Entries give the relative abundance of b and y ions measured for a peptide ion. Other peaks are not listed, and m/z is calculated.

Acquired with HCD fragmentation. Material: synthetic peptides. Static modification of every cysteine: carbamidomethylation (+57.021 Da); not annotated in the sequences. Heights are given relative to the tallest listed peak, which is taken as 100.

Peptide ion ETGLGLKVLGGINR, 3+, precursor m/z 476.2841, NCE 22
201.627 1 y3++
230.137 2 y4++
231.098 6 b2
258.648 9 y5++
288.119 2 b3
289.162 7 y2
315.190 12 y6++
364.724 1 y7++
401.203 1 b4
402.246 4 y3
428.772 12 y8++
459.267 15 y4
485.314 9 y9++
513.825 80 y10++
516.289 100 y5
570.367 6 y11++
598.877 49 y12++
629.373 21 y6
649.401 6 y13++
728.441 5 y7
798.472 4 b8

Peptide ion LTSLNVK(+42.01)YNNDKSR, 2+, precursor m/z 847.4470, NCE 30
175.119 8 y1
215.139 13 b2
262.151 10 y2
302.171 10 b3
390.246 27 y3
415.255 2 b4
505.273 6 y4
529.298 12 b5
533.767 8 y8++
583.302 8 y9++
619.316 9 y5
628.366 9 b6
640.323 22 y10++
696.865 11 y11++
733.359 35 y6
740.381 31 y12++
790.905 15 y13++
798.472 6 b7
896.422 74 y7
1066.528 100 y8
1165.596 37 y9
1279.639 44 y10
1392.723 5 y11
1479.755 11 y12

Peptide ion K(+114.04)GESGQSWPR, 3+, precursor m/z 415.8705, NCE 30
136.589 4 y2++
175.119 23 y1
229.629 2 y3++
258.624 2 b4++
272.172 97 y2
273.145 1 y4++
287.135 4 b5++
300.167 11 b2
429.209 23 b3
458.251 36 y3
516.241 13 b4
545.283 100 y4
573.263 26 b5
673.342 6 y5
701.321 11 b6
730.363 3 y6
788.353 7 b7
817.395 2 y7

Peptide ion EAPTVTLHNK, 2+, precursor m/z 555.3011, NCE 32
147.113 2 y1
201.087 6 b2
261.156 9 y2
398.215 12 y3
406.735 3 y7++
455.261 100 y8++
490.780 4 y9++
511.299 7 y4
612.346 27 y5
711.415 22 y6
812.462 22 y7
909.515 19 y8

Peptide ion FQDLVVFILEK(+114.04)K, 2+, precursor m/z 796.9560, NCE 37
147.113 18 y1
276.134 44 b2
389.251 72 y2
391.161 100 b3
504.245 14 b4
518.293 34 y3
603.314 7 b5
631.377 41 y4
744.461 28 y5
891.530 47 y6
990.598 46 y7
1089.667 19 y8
1202.751 9 y9
1317.778 13 y10

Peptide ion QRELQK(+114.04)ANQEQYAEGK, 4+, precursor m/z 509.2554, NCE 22
147.113 1 y1
202.611 2 y4++
204.134 17 y2
207.608 1 b3++
264.150 3 b4++
284.142 9 y5++
285.167 2 b2
328.180 16 b5++
333.177 12 y3
348.172 5 y6++
361.528 4 b8+++
404.214 55 y4
412.693 3 y7++
414.210 6 b3
447.229 38 b10+++
449.249 15 b6++
476.722 3 y8++
484.767 10 b7++
489.915 17 b11+++
503.243 3 y12+++
527.294 14 b4
533.744 6 y9++
541.789 12 b8++
544.269 2 b12+++
567.277 100 y5
567.948 1 b13+++
569.262 9 y10++
605.818 34 b9++
635.985 2 y15+++
655.352 14 b5
670.339 41 b10++
690.331 25 y11++
695.336 57 y6
734.369 25 b11++
754.360 3 y12++
815.900 3 b12++
824.378 10 y7
851.419 1 b13++
952.437 1 y8
968.527 1 b7